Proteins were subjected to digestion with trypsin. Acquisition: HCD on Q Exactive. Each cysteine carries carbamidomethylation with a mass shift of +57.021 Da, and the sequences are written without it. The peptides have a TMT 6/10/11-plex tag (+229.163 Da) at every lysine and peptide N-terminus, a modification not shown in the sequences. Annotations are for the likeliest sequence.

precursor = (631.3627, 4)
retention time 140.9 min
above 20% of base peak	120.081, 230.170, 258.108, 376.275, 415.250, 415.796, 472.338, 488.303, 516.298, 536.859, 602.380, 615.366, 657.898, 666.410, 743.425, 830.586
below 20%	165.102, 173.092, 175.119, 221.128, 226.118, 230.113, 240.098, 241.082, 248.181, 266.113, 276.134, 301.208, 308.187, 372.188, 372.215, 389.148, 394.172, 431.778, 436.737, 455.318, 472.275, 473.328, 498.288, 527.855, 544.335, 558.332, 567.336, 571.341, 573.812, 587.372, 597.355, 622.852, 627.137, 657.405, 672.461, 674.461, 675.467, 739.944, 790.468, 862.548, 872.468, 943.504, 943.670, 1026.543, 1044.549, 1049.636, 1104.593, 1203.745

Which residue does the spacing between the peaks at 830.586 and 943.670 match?
The gap amounts to 113.084; the matching residue is leucine or isoleucine (L/I) at residue mass 113.084.

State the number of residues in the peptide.
It contains 16 residues.

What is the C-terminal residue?
Lysine, written K.

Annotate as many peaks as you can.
[(376.28, "y_1"), (830.59, "y_3"), (415.80, "y_3++"), (943.67, "y_4"), (472.34, "y_4++"), (536.86, "y_5++"), (1203.75, "y_6"), (602.38, "y_6++"), (666.41, "y_7++"), (739.94, "y_8++"), (790.47, "y_9++"), (301.21, "b_1"), (415.25, "b_2"), (516.30, "b_3"), (615.37, "b_4"), (743.43, "b_5"), (872.47, "b_6"), (943.50, "b_7"), (1044.55, "b_8"), (527.86, "y_5-H2O++"), (657.41, "y_7-H2O++"), (657.90, "y_7-NH3++"), (498.29, "b_3-H2O"), (597.36, "b_4-H2O"), (1026.54, "b_8-H2O"), (488.30, "a_3"), (587.37, "a_4"), (173.09, "internal-AT"), (230.11, "internal-QE-CO"), (240.10, "internal-QE-H2O"), (258.11, "internal-QE"), (276.13, "internal-FQ"), (389.15, "internal-QME"), (455.32, "internal-PK"), (120.08, "imm F"), (230.17, "intact tag")]

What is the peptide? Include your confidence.
1. ANTVQEATFQMELPKK | 99%

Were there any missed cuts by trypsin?
The sequence shows 1: after K15.

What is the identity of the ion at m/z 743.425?
Assignment for m/z 743.425: b_5, i.e. the first 5 residues (ANTVQ), charge 1+.

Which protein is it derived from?
Inter-alpha-trypsin inhibitor heavy chain H4 (ITIH4, Q14624), residues 61 to 76.

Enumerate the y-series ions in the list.
y1, y3, y4, y5, y6, y7, y8 and y9.